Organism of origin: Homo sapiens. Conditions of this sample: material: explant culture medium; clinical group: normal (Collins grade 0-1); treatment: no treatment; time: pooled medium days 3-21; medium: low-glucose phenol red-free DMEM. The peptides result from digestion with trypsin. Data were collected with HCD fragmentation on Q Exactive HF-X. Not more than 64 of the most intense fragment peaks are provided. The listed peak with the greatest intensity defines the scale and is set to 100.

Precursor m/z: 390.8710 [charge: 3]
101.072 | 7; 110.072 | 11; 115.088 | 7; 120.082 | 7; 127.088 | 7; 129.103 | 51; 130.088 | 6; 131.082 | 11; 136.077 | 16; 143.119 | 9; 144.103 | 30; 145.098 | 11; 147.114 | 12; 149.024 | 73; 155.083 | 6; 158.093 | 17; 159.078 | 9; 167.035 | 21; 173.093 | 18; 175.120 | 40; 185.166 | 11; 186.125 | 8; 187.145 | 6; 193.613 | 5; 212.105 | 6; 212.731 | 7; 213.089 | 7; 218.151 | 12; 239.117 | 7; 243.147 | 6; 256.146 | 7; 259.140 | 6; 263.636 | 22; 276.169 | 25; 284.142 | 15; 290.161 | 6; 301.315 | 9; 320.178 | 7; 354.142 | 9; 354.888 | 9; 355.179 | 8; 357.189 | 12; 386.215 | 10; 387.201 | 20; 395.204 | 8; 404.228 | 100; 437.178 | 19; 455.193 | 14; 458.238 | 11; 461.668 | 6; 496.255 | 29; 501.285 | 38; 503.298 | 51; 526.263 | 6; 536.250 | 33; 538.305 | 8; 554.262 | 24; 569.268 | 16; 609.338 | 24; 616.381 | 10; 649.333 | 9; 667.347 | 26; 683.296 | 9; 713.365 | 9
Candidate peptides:
- TGGKNPDPWAK [confident]
Molecular formula: C52H79N15O16; Cleavages seen: 6 of 10; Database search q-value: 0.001; Residues whose order the peaks leave open: T1-G2, G3-N5, P6-D7
Peak labels: 129.10 y1-H2O | 130.09 y1-NH3 | 131.08 a2 | 147.11 y1 | 159.08 b2 | 218.15 y2 | 243.15 int(GGK) | 355.18 int(PWA) | 357.19 y6++ | 387.20 y3-NH3 | 404.23 y3 | 458.24 b5 | 501.29 y4 | 713.37 y6